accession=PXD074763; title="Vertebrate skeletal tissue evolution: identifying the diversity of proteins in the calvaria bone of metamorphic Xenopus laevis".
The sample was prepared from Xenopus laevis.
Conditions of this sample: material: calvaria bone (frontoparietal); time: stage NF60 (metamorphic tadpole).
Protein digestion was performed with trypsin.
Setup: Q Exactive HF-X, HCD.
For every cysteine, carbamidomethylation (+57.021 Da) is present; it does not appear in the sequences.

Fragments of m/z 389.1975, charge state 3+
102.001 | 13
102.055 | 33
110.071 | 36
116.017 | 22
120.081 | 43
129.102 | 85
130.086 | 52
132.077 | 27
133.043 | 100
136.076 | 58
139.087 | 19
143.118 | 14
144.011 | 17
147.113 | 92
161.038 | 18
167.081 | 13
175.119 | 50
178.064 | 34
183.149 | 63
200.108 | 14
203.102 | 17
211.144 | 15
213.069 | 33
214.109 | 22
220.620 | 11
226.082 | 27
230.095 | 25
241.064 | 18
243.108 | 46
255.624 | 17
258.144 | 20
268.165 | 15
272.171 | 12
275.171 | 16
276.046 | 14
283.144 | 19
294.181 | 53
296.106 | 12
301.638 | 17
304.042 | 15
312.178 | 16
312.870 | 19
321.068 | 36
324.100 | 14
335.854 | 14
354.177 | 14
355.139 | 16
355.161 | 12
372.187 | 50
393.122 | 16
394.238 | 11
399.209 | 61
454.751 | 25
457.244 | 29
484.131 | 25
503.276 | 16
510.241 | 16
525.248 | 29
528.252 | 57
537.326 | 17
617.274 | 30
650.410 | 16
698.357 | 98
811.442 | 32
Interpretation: CPPIGLESHR (near certain, 99%)
Chemical formula: C49H80N16O15S; Share of listed intensity explained: 35%; Bond coverage: 9 of 9
Fragment assignments:
  133.043 a1
  698.357 y6
  399.209 y3
  528.252 y4
  175.119 y1
  110.071 imm(H)
  102.055 imm(E)
  811.442 y7
  525.248 b5
  454.751 y8^2
  230.095 a2
  255.624 y4-H2O^2
  503.276 y9^2
  312.178 y2
  510.241 y4-H2O
  355.139 b3
  268.165 PIG internal
  335.854 y9^3
  200.108 y3^2